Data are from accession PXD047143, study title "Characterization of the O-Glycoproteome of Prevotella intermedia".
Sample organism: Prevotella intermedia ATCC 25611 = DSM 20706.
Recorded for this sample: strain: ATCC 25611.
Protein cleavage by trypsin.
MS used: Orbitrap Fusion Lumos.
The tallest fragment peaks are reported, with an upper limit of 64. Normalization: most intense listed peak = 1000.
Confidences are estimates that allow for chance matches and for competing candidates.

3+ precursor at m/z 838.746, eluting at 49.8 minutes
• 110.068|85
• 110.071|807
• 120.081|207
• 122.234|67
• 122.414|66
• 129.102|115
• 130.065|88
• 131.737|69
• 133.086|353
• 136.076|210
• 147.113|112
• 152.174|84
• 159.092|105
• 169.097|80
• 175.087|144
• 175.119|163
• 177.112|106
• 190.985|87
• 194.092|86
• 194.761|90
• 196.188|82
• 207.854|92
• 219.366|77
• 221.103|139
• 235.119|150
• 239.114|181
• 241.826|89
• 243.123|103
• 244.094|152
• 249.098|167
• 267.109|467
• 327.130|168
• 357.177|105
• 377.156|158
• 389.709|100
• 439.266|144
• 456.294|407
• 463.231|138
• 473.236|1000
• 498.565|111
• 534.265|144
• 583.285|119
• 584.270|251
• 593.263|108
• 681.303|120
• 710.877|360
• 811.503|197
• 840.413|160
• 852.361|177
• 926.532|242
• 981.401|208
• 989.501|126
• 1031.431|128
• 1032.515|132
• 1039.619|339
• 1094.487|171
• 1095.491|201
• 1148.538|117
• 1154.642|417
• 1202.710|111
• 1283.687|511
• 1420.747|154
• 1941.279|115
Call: HEQGWVDELHEN(deam)LDELIPAIR (99%)
Chemical formula: C111H168N30O37
Monoisotopic mass: 2513.2187 Da
Matched intensity: 48%
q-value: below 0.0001
Protein match: Urocanate hydratase (hutU, A0A2A6EE48)
Observed mass: 2513.216 Da
Annotation: 175.119 -> y1+ +R; 456.294 -> y4+ +PAI; 811.503 -> y7+ +ELI; 926.532 -> y8+ +D; 1039.619 -> y9+ +L; 1154.642 -> y10+ +N(deam); 1283.687 -> y11+ +E; 1420.747 -> y12+ +H; 710.877 -> y12++; 267.109 -> b2+ +HE; 852.361 -> b7+; 981.401 -> b8+ +E; 1094.487 -> b9+ +L; 439.266 -> y4-NH3+; 249.098 -> b2-H2O+; 377.156 -> b3-H2O+; 239.114 -> a2+; 169.097 -> int PA; 110.071 -> H immonium; 159.092 -> W immonium; 1095.491 -> b9+ M+1